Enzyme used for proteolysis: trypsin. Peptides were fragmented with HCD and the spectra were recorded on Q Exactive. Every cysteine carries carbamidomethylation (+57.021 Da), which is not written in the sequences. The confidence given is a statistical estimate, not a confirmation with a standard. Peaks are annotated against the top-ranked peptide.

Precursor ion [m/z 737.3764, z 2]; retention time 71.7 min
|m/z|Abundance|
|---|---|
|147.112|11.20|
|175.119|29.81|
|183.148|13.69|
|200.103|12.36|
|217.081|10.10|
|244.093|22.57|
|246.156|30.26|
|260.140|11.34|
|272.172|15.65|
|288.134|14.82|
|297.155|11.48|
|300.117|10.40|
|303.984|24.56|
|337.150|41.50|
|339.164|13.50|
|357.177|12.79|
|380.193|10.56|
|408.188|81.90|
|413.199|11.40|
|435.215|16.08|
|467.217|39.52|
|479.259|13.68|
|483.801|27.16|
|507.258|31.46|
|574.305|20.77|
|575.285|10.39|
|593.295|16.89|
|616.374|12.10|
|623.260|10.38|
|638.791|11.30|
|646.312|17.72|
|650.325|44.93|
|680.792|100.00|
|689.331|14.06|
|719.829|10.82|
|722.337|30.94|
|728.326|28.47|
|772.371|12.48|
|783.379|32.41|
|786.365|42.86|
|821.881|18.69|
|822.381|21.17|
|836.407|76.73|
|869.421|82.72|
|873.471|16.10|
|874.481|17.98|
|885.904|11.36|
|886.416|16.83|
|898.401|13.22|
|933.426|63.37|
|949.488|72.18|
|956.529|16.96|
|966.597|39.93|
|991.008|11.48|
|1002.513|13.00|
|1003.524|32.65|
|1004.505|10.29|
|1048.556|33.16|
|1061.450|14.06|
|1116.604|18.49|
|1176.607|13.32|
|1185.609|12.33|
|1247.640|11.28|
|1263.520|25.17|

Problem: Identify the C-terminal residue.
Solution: R (arginine).

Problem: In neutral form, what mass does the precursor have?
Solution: (m/z − 1.00728) × 2 = 1472.738 Da.

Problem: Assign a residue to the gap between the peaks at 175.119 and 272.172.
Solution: The gap comes to 97.053. The residue that fits is proline (P), residue mass 97.053.

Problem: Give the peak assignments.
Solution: y1 = 175.119; y2 = 272.172; y6 = 650.325; y7 = 836.407; y8 = 949.488; y9 = 1048.556; y11 = 1176.607; b4-18 = 337.150; b5-18 = 408.188; b6-18 = 507.258; int. AGA = 200.103; int. PAGA = 297.155

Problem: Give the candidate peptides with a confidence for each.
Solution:
1. EPAGAVIWGYGTPR, secure

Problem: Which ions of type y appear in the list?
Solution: y1, y2, y6, y7, y8, y9 and y11.

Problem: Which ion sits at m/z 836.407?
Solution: The peak at m/z 836.407 belongs to y7, i.e. the last 7 residues (WGYGTPR), charge 1+.

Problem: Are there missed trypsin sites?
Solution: No.